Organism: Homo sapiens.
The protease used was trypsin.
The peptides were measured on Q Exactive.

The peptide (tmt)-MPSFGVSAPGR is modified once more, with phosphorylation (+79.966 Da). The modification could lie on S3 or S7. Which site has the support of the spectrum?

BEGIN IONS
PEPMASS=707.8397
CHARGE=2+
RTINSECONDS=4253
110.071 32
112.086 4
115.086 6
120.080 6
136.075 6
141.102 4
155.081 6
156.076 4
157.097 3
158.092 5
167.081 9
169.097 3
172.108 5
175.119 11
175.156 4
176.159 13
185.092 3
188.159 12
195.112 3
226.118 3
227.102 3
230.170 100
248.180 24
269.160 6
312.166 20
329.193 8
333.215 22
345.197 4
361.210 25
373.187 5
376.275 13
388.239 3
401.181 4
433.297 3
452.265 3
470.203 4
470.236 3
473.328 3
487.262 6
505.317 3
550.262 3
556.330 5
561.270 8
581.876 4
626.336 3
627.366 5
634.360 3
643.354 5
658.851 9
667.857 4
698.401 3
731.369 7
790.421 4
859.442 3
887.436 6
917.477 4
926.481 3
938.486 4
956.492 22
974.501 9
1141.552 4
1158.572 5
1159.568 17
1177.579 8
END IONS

Fits S3, not S7: y_5 at 487.262, y_7 at 643.354 and y_8 at 790.421. The site turns out to be S3: (tmt)-MPS(ph)FGVSAPGR.

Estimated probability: 0.99
Marked peaks: 112.086 = Imm-R-NH3, 120.080 = Imm-F, 158.092 = y_1-NH3, 175.119 = y_1, 226.118 = internal APG, 230.170 = tag ion, 312.166 = y_3-NH3, 329.193 = y_3, 333.215 = a_1, 361.210 = b_1, 470.203 = y_9-H2O^2, 470.236 = y_5-NH3, 487.262 = y_5, 643.354 = y_7, 658.851 = prec-H3PO4^2, 731.369 = b_5-H3PO4, 790.421 = y_8, 859.442 = y_9-H3PO4, 917.477 = b_7-H3PO4, 956.492 = y_10-H3PO4